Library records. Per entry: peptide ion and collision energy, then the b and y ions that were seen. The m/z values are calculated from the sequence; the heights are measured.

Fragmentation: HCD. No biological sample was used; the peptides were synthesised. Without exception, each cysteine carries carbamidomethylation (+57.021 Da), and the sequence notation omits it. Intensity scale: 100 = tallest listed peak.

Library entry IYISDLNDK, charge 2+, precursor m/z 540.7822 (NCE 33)
[
147.113 = 7 <y1+>
262.140 = 9 <y2+>
277.155 = 48 <b2+>
376.183 = 22 <y3+>
489.267 = 23 <y4+>
592.298 = 1 <b5+>
604.294 = 14 <y5+>
691.326 = 73 <y6+>
804.410 = 100 <y7+>
967.473 = 35 <y8+>
]

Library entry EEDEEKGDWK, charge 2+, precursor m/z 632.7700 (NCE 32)
[
147.113 = 25 <y1+>
259.092 = 13 <b2+>
317.171 = 2 <y5++>
333.192 = 100 <y2+>
374.119 = 10 <b3+>
446.214 = 4 <y7++>
448.219 = 3 <y3+>
503.162 = 3 <b4+>
503.727 = 12 <y8++>
505.241 = 24 <y4+>
568.249 = 5 <y9++>
632.205 = 4 <b5+>
633.336 = 14 <y5+>
762.378 = 15 <y6+>
817.321 = 1 <b7+>
891.421 = 11 <y7+>
932.348 = 33 <b8+>
1006.448 = 29 <y8+>
1118.427 = 4 <b9+>
1135.490 = 3 <y9+>
]

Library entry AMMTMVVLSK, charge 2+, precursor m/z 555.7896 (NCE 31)
[
147.113 = 5 <y1+>
203.085 = 67 <b2+>
234.145 = 22 <y2+>
334.125 = 5 <b3+>
347.229 = 30 <y3+>
389.231 = 1 <y7++>
435.173 = 3 <b4+>
446.297 = 27 <y4+>
454.751 = 3 <y8++>
520.271 = 1 <y9++>
545.366 = 25 <y5+>
676.406 = 42 <y6+>
777.454 = 90 <y7+>
908.494 = 100 <y8+>
1039.535 = 3 <y9+>
]

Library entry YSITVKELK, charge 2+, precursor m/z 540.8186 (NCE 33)
[
147.113 = 22 <y1+>
251.103 = 48 <b2+>
260.197 = 33 <y2+>
359.229 = 12 <y6++>
364.187 = 1 <b3+>
389.239 = 18 <y3+>
415.771 = 26 <y7++>
459.287 = 27 <y8++>
465.234 = 7 <b4+>
517.334 = 37 <y4+>
564.303 = 2 <b5+>
616.403 = 32 <y5+>
717.451 = 100 <y6+>
821.440 = 10 <b7+>
830.535 = 43 <y7+>
917.567 = 44 <y8+>
934.524 = 3 <b8+>
]

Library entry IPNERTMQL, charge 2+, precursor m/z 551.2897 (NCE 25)
[
211.144 = 4 <b2+>
260.160 = 4 <y2+>
485.742 = 18 <b8++>
494.748 = 100 <y8++>
777.392 = 2 <y6+>
842.419 = 6 <b7+>
891.435 = 16 <y7+>
988.488 = 18 <y8+>
]

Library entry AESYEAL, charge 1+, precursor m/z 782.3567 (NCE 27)
[
132.102 = 7 <y1+>
201.087 = 24 <b2+>
203.139 = 5 <y2+>
288.119 = 30 <b3+>
332.182 = 20 <y3+>
451.182 = 65 <b4+>
495.245 = 23 <y4+>
580.225 = 90 <b5+>
582.277 = 17 <y5+>
651.262 = 100 <b6+>
]